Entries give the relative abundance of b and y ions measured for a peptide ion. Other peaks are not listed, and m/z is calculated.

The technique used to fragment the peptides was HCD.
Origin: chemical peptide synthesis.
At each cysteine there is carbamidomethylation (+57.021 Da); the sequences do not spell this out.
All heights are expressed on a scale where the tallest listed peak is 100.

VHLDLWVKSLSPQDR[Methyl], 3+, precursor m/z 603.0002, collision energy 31
BEGIN PEAKS
(816.421, 100) [y7]
(785.933, 80) [y13++]
(237.135, 75) [b2]
(616.305, 60) [y5]
(729.389, 57) [y6]
(529.273, 49) [y4]
(764.409, 44) [b6]
(944.516, 40) [y8]
(472.762, 25) [y8++]
(863.477, 25) [b7]
(189.135, 19) [y1]
(578.330, 19) [b5]
(350.219, 17) [b3]
(671.878, 15) [y11++]
(1043.584, 12) [y9]
(465.246, 11) [b4]
(615.336, 10) [y10++]
(522.296, 8) [y9++]
(854.462, 8) [y14++]
(265.140, 7) [y4++]
(539.806, 7) [b9++]
(382.708, 3) [b6++]
(596.348, 3) [b10++]
(308.656, 2) [y5++]
(432.220, 2) [y3]
(639.864, 2) [b11++]
(1229.664, 2) [y10]
(991.572, 1) [b8]
END PEAKS

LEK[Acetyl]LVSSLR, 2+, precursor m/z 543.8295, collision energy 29
BEGIN PEAKS
(674.420, 100) [y6]
(561.336, 98) [y5]
(844.525, 95) [y7]
(413.239, 71) [b3]
(462.267, 69) [y4]
(422.766, 42) [y7++]
(243.134, 32) [b2]
(526.324, 21) [b4]
(973.568, 17) [y8]
(175.119, 13) [y1]
(375.235, 13) [y3]
(487.287, 11) [y8++]
(288.203, 3) [y2]
(625.392, 3) [b5]
END PEAKS

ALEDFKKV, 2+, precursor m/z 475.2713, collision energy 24
BEGIN PEAKS
(765.414, 100) [y6]
(185.128, 56) [b2]
(439.753, 40) [y7++]
(636.372, 30) [y5]
(383.211, 28) [y6++]
(416.732, 19) [b7++]
(246.181, 12) [y2]
(521.345, 11) [y4]
(832.456, 9) [b7]
(429.198, 8) [b4]
(118.086, 7) [y1]
(576.266, 7) [b5]
(314.171, 6) [b3]
(878.498, 5) [y7]
(374.276, 4) [y3]
(704.361, 2) [b6]
END PEAKS

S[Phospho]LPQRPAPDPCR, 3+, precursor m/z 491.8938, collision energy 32
BEGIN PEAKS
(597.296, 100) [y10++]
(432.202, 75) [y3]
(548.769, 15) [y9++]
(175.119, 8) [y1]
(812.372, 7) [y7]
(644.282, 6) [y5]
(322.645, 4) [y5++]
(484.740, 4) [y8++]
(547.229, 3) [y4]
(216.605, 2) [y3++]
(653.838, 2) [y11++]
END PEAKS

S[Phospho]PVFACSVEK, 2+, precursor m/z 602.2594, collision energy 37
BEGIN PEAKS
(840.392, 100) [y7]
(147.113, 48) [y1]
(693.324, 45) [y6]
(364.127, 25) [b3]
(622.286, 23) [y5]
(276.155, 21) [y2]
(462.256, 20) [y4]
(939.460, 19) [y8]
(375.224, 13) [y3]
(265.058, 7) [b2]
END PEAKS

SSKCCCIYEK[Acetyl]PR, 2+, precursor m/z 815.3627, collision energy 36
BEGIN PEAKS
(1167.529, 100) [y8]
(1327.559, 95) [y9]
(734.383, 74) [y5]
(1007.498, 46) [y7]
(442.277, 41) [y3]
(272.172, 40) [y2]
(847.467, 37) [y6]
(571.320, 29) [y4]
(463.197, 26) [b4]
(175.119, 15) [y1]
(728.331, 15) [y10++]
(664.283, 4) [y9++]
END PEAKS

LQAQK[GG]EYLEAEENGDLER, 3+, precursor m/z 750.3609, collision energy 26
BEGIN PEAKS
(1032.459, 100) [y9]
(832.380, 95) [y7]
(703.337, 92) [y6]
(242.150, 88) [b2]
(961.422, 88) [y8]
(1004.466, 81) [y16++]
(1161.502, 59) [y10]
(589.294, 49) [y5]
(975.489, 30) [b7]
(812.426, 27) [b6]
(1088.573, 25) [b8]
(609.312, 24) [b9++]
(175.119, 20) [y1]
(904.919, 20) [y14++]
(544.790, 19) [b8++]
(1274.586, 19) [y11]
(313.187, 17) [b3]
(417.246, 16) [y3]
(644.830, 15) [b10++]
(441.246, 14) [b4]
(709.352, 14) [b11++]
(488.248, 13) [b7++]
(304.162, 12) [y2]
(968.948, 12) [y15++]
(516.733, 11) [y9++]
(532.273, 11) [y4]
(1217.616, 11) [b9]
(683.383, 10) [b5]
(1288.653, 10) [b10]
(637.797, 7) [y11++]
(1437.649, 6) [y12]
(1566.692, 5) [y13]
END PEAKS

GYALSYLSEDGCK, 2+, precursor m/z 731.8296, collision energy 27
BEGIN PEAKS
(1058.446, 100) [y9]
(292.129, 90) [b3]
(695.266, 55) [y6]
(808.351, 50) [y7]
(971.414, 48) [y8]
(221.092, 45) [b2]
(1171.530, 25) [y10]
(364.165, 15) [y3]
(1242.567, 15) [y11]
(479.192, 13) [y4]
(608.234, 11) [y5]
(405.213, 10) [b4]
(492.245, 9) [b5]
(655.309, 6) [b6]
(147.113, 4) [y1]
(307.143, 4) [y2]
(586.269, 3) [y10++]
(486.211, 2) [y8++]
(621.787, 2) [y11++]
(768.393, 2) [b7]
(529.727, 1) [y9++]
END PEAKS

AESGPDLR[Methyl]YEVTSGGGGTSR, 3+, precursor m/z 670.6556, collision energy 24
BEGIN PEAKS
(905.440, 100) [y18++]
(591.284, 30) [y7]
(833.413, 26) [y16++]
(201.087, 24) [b2]
(861.924, 23) [y17++]
(678.317, 21) [y8]
(670.831, 20) [y13++]
(779.364, 16) [y9]
(616.301, 12) [b11++]
(666.825, 11) [b12++]
(566.767, 10) [b10++]
(727.373, 10) [y14++]
(390.186, 8) [y9++]
(710.341, 8) [b13++]
(288.119, 6) [b3]
(534.263, 6) [y6]
(878.433, 5) [y10]
(339.662, 4) [y8++]
(1132.527, 4) [b10]
(1231.595, 4) [b11]
(345.140, 3) [b4]
(477.242, 3) [y5]
(439.720, 2) [y10++]
(738.852, 2) [b14++]
(969.961, 2) [y19++]
(420.220, 1) [y4]
(767.363, 1) [b15++]
(784.887, 1) [y15++]
END PEAKS

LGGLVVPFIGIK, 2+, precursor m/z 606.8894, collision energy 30
BEGIN PEAKS
(674.424, 100) [y6]
(773.492, 78) [y7]
(228.134, 63) [b3]
(872.560, 61) [y8]
(341.218, 29) [b4]
(171.113, 25) [b2]
(1099.687, 19) [y11]
(440.287, 18) [b5]
(317.218, 13) [y3]
(1042.666, 11) [y10]
(430.302, 7) [y4]
(783.476, 5) [b8]
(260.197, 4) [y2]
(147.113, 3) [y1]
END PEAKS